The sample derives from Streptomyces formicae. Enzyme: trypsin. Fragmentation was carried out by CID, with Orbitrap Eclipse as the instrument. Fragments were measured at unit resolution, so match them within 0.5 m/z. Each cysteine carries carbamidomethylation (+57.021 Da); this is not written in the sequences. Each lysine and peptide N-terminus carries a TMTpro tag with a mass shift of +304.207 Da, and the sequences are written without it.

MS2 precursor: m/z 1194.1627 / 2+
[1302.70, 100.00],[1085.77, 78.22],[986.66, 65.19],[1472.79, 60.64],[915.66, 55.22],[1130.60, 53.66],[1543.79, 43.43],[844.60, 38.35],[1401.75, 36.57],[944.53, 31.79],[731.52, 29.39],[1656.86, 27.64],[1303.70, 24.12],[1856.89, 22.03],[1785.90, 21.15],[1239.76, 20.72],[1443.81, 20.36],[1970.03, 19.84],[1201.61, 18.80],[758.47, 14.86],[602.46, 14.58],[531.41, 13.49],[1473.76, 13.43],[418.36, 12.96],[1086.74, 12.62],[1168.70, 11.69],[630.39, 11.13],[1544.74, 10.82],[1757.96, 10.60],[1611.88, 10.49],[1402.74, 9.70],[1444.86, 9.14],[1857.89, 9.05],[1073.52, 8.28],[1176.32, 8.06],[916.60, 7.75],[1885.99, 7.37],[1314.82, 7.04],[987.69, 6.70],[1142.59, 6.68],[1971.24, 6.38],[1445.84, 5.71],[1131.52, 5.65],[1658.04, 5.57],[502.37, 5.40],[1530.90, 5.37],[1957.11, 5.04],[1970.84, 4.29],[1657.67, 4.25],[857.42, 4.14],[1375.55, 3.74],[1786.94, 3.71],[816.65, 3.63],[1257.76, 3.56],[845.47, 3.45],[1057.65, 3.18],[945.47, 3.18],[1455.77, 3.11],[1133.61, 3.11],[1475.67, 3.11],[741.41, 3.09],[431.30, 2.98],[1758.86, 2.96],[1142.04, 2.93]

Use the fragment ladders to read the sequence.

The neutral mass of the precursor (m/z 1194.1627, 2+) is 2386.311 Da.

The y ions, taken from the C-terminus, build up from water plus a proton (19.018):
y 431.30: +412.28 = a gap that this step does not resolve
y 502.37: +71.07 = A
y 630.39: +128.02 = possibly Q, or A + G
y 758.47: +128.08 = Q
y 857.42: +98.95 = V
y 944.53: +87.11 = S
y 1073.52: +128.99 = E
y 1130.60: +57.08 = G
y 1201.61: +71.01 = A
y 1302.70: +101.09 = T
y 1401.75: +99.05 = V
y 1472.79: +71.04 = A
y 1543.79: +71.00 = A
y 1656.86: +113.07 = L/I
y 1785.90: +129.04 = E
y 1856.89: +70.99 = A
y 1970.03: +113.14 = L/I
From the end of the y ladder to the whole peptide (MH+): 417.29 = L/I with the terminal +304.21

b series (read from the N-terminus; start 1.007, a proton):
b1 418.36: +417.35 = L/I with the terminal +304.21
b2 531.41: +113.05 = L/I
b3 602.46: +71.05 = A
b4 731.52: +129.06 = E
b5 844.60: +113.08 = L/I
b6 915.66: +71.06 = A
b7 986.66: +71.00 = A
b8 1085.77: +99.11 = V
b10 1257.76: +171.99 = possibly A + T, or D + G
b11 1314.82: +57.06 = G
b12 1443.81: +128.99 = E
b13 1530.90: +87.09 = S
b15 1757.96: +227.06 = possibly A + R, or L/I + N, or Q + V
b 1885.99: +128.03 = possibly Q, or A + G
b 1957.11: +71.12 = A
From the last b ion to the whole peptide (MH+ - H2O): 412.20 = a gap that this step does not resolve

Result: LLAELAAVTAGESVQ[128.03 Da]A[412.28 Da], incomplete where a mass is shown. I and L are not distinguished.

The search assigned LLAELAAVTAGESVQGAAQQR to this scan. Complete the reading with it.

GA accounts for the 128.03 gap (calc. 128.059).
QQR accounts for the 412.28 gap (calc. 412.218).
Total: 2386.314 Da calculated, 2386.311 Da from the precursor.

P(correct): 99%
Peak assignments: 418.36: b1, 431.30: y3, 502.37: y4, 531.41: b2, 602.46: b3, 630.39: y6, 731.52: b4, 741.41: y7-17, 758.47: y7, 816.65: a5, 844.60: b5, 845.47: b5 13C, 857.42: y8, 915.66: b6, 916.60: b6 13C, 944.53: y9, 945.47: y9 13C, 986.66: b7, 987.69: b7 13C, 1057.65: a8, 1073.52: y10, 1085.77: b8, 1086.74: b8 13C, 1130.60: y11, 1131.52: y11 13C, 1168.70: b9-18, 1201.61: y12, 1239.76: b10-18, 1257.76: b10, 1302.70: y13, 1303.70: y13 13C, 1314.82: b11, 1401.75: y14, 1402.74: y14 13C, 1443.81: b12, 1444.86: b12 13C, 1455.77: y15-17, 1472.79: y15, 1473.76: y15 13C, 1530.90: b13, 1543.79: y16, 1544.74: y16 13C, 1611.88: b14-18, 1656.86: y17, 1657.67: y17 13C, 1757.96: b15, 1758.86: b15 13C, 1785.90: y18, 1786.94: y18 13C, 1856.89: y19, 1857.89: y19 13C, 1885.99: b17, 1957.11: b18, 1970.03: y20, 1970.84: y20 13C